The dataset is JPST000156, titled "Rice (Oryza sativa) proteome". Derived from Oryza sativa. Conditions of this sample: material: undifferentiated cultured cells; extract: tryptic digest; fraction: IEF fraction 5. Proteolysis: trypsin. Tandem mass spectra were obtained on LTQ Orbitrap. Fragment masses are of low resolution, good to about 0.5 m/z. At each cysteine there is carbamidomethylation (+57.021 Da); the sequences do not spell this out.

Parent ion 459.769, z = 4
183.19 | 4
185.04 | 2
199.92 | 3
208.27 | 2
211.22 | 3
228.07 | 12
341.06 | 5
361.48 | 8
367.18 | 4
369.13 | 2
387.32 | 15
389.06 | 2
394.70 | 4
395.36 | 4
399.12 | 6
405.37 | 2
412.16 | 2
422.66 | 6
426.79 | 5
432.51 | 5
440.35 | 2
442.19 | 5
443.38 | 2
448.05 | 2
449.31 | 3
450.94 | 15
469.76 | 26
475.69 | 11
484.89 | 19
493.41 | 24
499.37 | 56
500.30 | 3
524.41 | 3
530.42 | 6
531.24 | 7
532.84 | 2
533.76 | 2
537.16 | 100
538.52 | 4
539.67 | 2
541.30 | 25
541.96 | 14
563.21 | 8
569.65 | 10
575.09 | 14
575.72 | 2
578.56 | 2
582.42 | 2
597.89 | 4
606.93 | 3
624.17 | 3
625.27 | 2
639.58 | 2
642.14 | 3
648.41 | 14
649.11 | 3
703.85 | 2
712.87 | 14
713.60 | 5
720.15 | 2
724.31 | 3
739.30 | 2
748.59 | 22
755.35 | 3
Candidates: {"LNIAETLIAHSANVNKK": "near certain"}
Theoretical neutral mass: 1835.0265 Da
Neutral mass: 1835.047 Da
Residues the ladder does not order: H10-V14, N15-K17
Ion assignments: 228.07 b2; 341.06 b3; 449.31 y8++; 475.69 y13+++ or y9-H2O++; 484.89 y9++; 499.37 y14+++; 537.16 y15+++; 541.30 b5 or y10++; 575.09 y16+++; 597.89 y11++; 648.41 y12++; 712.87 y13++; 724.31 b14++; 748.59 y14++; 755.35 b7